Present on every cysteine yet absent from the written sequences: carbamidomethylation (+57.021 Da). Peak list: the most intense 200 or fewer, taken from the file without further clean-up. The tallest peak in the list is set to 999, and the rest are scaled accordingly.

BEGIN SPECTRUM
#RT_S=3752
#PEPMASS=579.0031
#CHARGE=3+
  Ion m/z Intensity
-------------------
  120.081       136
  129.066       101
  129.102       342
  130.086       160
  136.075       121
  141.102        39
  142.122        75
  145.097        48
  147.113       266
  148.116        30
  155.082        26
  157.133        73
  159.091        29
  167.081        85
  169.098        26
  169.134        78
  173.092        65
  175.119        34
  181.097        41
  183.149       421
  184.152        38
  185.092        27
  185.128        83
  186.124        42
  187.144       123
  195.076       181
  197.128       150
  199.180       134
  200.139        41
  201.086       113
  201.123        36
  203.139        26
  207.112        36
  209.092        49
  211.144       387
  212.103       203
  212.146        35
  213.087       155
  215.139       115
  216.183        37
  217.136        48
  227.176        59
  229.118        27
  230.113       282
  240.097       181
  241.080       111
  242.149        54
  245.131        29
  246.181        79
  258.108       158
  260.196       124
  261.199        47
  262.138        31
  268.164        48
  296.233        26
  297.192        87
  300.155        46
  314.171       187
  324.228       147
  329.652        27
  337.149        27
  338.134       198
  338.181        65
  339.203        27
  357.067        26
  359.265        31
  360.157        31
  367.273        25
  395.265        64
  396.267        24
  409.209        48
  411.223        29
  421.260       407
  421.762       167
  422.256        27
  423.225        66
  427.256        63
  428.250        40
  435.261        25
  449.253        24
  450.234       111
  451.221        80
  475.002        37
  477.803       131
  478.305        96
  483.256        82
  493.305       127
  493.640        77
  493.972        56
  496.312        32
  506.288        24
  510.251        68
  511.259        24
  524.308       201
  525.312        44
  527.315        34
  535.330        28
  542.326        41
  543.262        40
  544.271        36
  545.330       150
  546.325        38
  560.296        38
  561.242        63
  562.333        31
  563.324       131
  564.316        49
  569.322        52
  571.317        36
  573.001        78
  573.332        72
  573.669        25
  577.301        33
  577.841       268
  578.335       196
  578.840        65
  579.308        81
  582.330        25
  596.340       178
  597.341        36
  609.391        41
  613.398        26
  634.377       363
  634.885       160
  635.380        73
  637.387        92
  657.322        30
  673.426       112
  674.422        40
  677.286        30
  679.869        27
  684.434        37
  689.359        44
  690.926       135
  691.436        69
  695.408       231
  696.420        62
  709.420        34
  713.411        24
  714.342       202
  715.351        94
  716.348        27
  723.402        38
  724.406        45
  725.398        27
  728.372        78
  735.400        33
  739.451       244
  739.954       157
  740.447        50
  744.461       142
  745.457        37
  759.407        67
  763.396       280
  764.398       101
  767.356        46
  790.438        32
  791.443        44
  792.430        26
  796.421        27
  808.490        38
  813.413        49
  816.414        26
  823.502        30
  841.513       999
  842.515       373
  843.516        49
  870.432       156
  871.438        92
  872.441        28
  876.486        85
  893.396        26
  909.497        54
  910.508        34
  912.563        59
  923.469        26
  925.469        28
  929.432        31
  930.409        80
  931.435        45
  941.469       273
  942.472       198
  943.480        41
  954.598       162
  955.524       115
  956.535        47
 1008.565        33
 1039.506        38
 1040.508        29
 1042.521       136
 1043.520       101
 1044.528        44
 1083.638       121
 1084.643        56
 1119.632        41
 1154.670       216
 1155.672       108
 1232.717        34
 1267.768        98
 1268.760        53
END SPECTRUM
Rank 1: QEPLIAELPAKGEIVK [99%]
Elemental formula: C79H135N19O24; Calculated mass: 1733.9927 Da; Precursor mass error: -3.0 ppm; Explained intensity: 56%; Bond coverage: 13 of 15; Protein's organism: Segatella baroniae; Precursor neutral mass: 1733.987 Da; Residues whose order the peaks leave open: Q1-E2, G12-E13
Fragment ions: 147.113 is y(1), 246.181 is y(2), 359.265 is y(3), 545.330 is y(5), 673.426 is y(6), 744.461 is y(7), 841.513 is y(8), 421.260 is y(8)^2, 954.598 is y(9), 477.803 is y(9)^2, 1083.638 is y(10), 542.326 is y(10)^2, 1154.670 is y(11), 1267.768 is y(12), 690.926 is y(13)^2, 739.451 is y(14)^2, 493.305 is y(14)^3, 258.108 is b(2), 129.102 is y(1)-H2O, 130.086 is y(1)-NH3, 527.315 is y(5)-H2O, 823.502 is y(8)-H2O, 240.097 is b(2)-H2O, 241.080 is b(2)-NH3, 337.149 is b(3)-H2O, 338.134 is b(3)-NH3, 450.234 is b(4)-H2O, 451.221 is b(4)-NH3, 563.324 is b(5)-H2O, 763.396 is b(7)-H2O, 876.486 is b(8)-H2O, 679.869 is b(13)-H2O^2, 230.113 is a(2), 573.001 is prec-H2O^3, 141.102 is internal PA-CO, 157.133 is internal IA-CO, 169.098 is internal PA, 173.092 is internal AE-CO, 183.149 is internal PL-CO, 185.128 is internal IA, 186.124 is internal KG, 199.180 is internal LI-CO, 200.139 is internal AK, 201.086 is internal AE, 211.144 is internal PL, 227.176 is internal LI, 297.192 is internal PAK, 300.155 is internal GEI, 314.171 is internal IAE, 324.228 is internal PLI, 395.265 is internal PLIA, 411.223 is internal AELP, 427.256 is internal LIAE, 428.250 is internal KGEI, 483.256 is internal PAKGE, 524.308 is internal PLIAE, 596.340 is internal PAKGEI, 637.387 is internal PLIAEL, 148.116 is y(1) M+1, 184.152 is internal PL-CO M+1, 212.146 is internal PL M+1, 396.267 is internal PLIA M+1, 421.762 is y(8)^2 M+1, 478.305 is y(9)^2 M+1, 493.640 is y(14)^3 M+1, 493.972 is y(14)^3 M+2, 525.312 is internal PLIAE M+1, 573.332 is prec-H2O^3 M+1, 573.669 is prec-H2O^3 M+2, 597.341 is internal PAKGEI M+1, 739.954 is y(14)^2 M+1, 764.398 is b(7)-H2O M+1, 842.515 is y(8) M+1, 843.516 is y(8) M+2, 1084.643 is y(10) M+1, 1155.672 is y(11) M+1, 1268.760 is y(12) M+1

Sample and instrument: Origin (species): Segatella baroniae B14. Experimental condition: strain: B14; material: cells; medium: M2-B. The peptides result from digestion with trypsin. The mass spectrometer used was Q Exactive HF, with HCD as the fragmentation method.